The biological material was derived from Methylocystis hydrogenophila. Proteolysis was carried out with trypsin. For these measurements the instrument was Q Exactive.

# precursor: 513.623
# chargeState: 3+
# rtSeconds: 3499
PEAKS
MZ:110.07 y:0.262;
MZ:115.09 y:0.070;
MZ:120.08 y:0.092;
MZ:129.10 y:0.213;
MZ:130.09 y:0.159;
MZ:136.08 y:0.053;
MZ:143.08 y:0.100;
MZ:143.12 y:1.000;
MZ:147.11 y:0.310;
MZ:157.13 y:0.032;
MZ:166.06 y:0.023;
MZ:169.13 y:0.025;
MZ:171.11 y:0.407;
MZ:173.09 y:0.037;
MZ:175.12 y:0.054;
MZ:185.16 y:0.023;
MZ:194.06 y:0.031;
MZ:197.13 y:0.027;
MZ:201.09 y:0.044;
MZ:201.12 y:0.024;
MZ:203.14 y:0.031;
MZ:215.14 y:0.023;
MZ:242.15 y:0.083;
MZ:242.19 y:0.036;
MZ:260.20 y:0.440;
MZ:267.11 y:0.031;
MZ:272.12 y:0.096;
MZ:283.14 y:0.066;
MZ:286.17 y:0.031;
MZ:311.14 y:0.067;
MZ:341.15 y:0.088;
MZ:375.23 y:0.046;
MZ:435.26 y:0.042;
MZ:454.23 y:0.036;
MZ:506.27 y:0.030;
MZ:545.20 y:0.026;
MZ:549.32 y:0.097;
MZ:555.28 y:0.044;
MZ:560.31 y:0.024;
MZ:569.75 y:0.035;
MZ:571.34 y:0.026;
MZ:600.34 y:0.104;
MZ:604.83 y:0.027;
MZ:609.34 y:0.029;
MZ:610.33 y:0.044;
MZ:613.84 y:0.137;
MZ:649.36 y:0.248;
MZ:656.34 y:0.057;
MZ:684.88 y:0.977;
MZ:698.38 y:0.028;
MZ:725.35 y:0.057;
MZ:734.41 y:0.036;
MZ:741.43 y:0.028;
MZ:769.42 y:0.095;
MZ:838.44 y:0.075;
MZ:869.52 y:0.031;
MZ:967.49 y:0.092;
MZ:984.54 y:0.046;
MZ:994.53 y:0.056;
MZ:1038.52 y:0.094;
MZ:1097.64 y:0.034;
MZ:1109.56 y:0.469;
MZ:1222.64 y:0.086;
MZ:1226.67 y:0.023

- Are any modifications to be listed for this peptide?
  None.

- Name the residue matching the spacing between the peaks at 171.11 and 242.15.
  Measured gap 71.04 versus residue mass 71.04: a match to alanine (A).

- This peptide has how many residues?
  The peptide has 14 residues.

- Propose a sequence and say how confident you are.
  AVAAEIDRLPQDIK (near certain, 99%)

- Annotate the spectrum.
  [(147.11, "y1"), (260.20, "y2"), (375.23, "y3"), (600.34, "y5"), (869.52, "y7"), (435.26, "y7++"), (984.54, "y8"), (1097.64, "y9"), (549.32, "y9++"), (1226.67, "y10"), (613.84, "y10++"), (649.36, "y11++"), (684.88, "y12++"), (734.41, "y13++"), (171.11, "b2"), (242.15, "b3"), (129.10, "y1-H2O"), (130.09, "y1-NH3"), (242.19, "y2-H2O"), (604.83, "y10-H2O++"), (143.12, "a2"), (115.09, "int AA-CO"), (143.08, "int AA"), (173.09, "int AE-CO"), (201.09, "int AE"), (272.12, "int AAE"), (341.15, "int PQD"), (454.23, "int LPQD")]

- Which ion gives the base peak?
  The peak at m/z 143.12 is the ion a2, which here means the first 2 residues (AV), charge 1+, minus CO.

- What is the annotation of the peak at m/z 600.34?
  It is y5 at m/z 600.34: the last 5 residues (PQDIK), charge 1+.